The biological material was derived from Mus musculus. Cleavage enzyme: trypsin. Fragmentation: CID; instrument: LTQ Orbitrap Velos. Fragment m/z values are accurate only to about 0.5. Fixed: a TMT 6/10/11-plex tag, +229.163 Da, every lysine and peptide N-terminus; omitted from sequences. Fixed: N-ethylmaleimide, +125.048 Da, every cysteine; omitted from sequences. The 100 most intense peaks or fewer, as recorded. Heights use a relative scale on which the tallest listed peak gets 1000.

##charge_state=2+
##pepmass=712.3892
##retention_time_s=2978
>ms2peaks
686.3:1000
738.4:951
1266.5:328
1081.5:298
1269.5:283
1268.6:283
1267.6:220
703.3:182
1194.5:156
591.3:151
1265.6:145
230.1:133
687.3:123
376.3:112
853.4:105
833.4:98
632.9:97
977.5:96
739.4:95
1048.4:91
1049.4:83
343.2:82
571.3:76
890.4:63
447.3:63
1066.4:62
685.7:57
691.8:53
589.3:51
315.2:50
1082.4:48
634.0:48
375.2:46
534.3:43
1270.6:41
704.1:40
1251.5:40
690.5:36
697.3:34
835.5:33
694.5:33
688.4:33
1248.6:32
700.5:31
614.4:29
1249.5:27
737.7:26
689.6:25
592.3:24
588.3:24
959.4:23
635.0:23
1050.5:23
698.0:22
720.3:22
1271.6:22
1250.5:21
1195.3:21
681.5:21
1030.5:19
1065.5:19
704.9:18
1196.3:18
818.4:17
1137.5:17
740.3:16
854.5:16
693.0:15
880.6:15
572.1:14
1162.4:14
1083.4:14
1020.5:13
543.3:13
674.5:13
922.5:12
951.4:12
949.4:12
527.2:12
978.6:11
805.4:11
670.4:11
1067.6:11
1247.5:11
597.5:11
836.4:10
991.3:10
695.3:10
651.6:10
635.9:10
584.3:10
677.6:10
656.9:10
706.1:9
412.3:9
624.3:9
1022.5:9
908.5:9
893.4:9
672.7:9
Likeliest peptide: LCDFGSAK
Chance of being right: 0.99
Mass error: +3.9 ppm
Intensity explained: 55%
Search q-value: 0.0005
Neutral mass: 1422.764 Da
Order taken from the database: none
Annotation: 315.2 [a1]; 343.2 [b1]; 376.3 [y1]; 447.3 [y2]; 534.3 [y3]; 571.3 [b2]; 572.1 [b2 M+1]; 591.3 [y4]; 592.3 [y4 M+1]; 686.3 [b3]; 687.3 [b3 M+1]; 703.3 [prec-H2O 2+]; 720.3 [y5-H2O]; 738.4 [y5]; 739.4 [y5 M+1]; 833.4 [b4]; 835.5 [y6-H2O]; 853.4 [y6]; 854.5 [y6 M+1]; 890.4 [b5]; 959.4 [b6-H2O]; 977.5 [b6]; 978.6 [b6 M+1]; 1048.4 [b7]; 1081.5 [y7]; 1082.4 [y7 M+1]